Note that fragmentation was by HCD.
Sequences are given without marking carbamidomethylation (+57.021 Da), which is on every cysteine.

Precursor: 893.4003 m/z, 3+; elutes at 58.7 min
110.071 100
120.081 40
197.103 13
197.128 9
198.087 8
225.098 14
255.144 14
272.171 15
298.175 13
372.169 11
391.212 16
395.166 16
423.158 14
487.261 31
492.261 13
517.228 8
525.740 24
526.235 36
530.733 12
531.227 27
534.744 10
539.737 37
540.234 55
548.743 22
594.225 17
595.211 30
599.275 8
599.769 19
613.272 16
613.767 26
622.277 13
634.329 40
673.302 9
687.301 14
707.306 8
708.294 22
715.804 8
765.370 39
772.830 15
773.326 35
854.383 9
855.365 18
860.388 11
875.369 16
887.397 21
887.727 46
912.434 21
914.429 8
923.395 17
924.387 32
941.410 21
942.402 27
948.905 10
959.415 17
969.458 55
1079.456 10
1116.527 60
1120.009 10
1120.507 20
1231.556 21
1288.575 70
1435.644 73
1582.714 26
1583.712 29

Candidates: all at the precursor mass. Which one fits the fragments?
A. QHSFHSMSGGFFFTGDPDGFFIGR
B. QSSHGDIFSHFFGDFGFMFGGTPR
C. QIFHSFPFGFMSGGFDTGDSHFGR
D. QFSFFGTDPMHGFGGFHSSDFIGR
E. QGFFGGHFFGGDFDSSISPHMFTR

Which one? B, QSSHGDIFSHFFGDFGFMFGGTPR. Matches (b and y ions) = 3 for A, 17 for B, 0 for C, 0 for D and 0 for E.

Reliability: confident, 99%
What each peak is: H immonium (110.071) | F immonium (120.081) | int SH-CO (197.103) | b2-H2O+ (198.087) | int SH (225.098) | y2-NH3+ (255.144) | y2+ (272.171) | int FSH (372.169) | b4-NH3+ (423.158) | y5+ (487.261) | b10-H2O++ (539.737) | b10-NH3++ (540.234) | b10++ (548.743) | b6-H2O+ (594.225) | b6-NH3+ (595.211) | b11-H2O++ (613.272) | b11-NH3++ (613.767) | b11++ (622.277) | y6+ (634.329) | b12-NH3++ (687.301) | b7-H2O+ (707.306) | b7-NH3+ (708.294) | b13-NH3++ (715.804) | y7+ (765.370) | b14-H2O++ (772.830) | b14-NH3++ (773.326) | b8-H2O+ (854.383) | b15++ (855.365) | y15++ (860.388) | b16-NH3++ (875.369) | parent-H2O+++ (887.397) | parent-NH3+++ (887.727) | y8+ (912.434) | b9-H2O+ (941.410) | b17-NH3++ (948.905) | b9+ (959.415) | y9+ (969.458) | b10-NH3+ (1079.456) | y10+ (1116.527) | y20++ (1120.009) | y20++ isotope (1120.507) | y11+ (1231.556) | y12+ (1288.575) | y13+ (1435.644) | y14+ (1582.714) | y14+ isotope (1583.712)